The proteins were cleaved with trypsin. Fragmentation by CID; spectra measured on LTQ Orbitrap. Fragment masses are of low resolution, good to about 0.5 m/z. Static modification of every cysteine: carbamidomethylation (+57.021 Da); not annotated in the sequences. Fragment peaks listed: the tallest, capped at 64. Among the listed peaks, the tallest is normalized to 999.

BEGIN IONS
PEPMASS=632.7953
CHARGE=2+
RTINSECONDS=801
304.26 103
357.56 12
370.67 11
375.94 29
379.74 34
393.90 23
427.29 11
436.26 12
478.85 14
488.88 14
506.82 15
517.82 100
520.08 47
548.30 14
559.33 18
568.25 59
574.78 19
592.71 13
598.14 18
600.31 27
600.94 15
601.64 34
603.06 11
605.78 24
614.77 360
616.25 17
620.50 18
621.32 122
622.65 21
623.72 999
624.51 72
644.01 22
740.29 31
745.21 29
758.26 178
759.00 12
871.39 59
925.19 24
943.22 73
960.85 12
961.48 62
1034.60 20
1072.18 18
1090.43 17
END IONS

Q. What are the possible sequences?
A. ETYLHTSEER [firm]

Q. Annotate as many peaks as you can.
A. 304.26 (y2+); 375.94 (b3-H2O+); 379.74 (y6++); 517.82 (y8++); 520.08 (y4+); 568.25 (y9++); 621.32 (y5+); 623.72 (p-H2O++); 740.29 (y6-H2O+); 745.21 (b6+); 758.26 (y6+); 871.39 (y7+); 943.22 (b8-H2O+); 961.48 (b8+); 1034.60 (y8+)

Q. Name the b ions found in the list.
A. b6 and b8.

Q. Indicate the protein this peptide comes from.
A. PepS aminopeptidase (C8U37_11095, A0A2T5IK37), residues 69 to 78.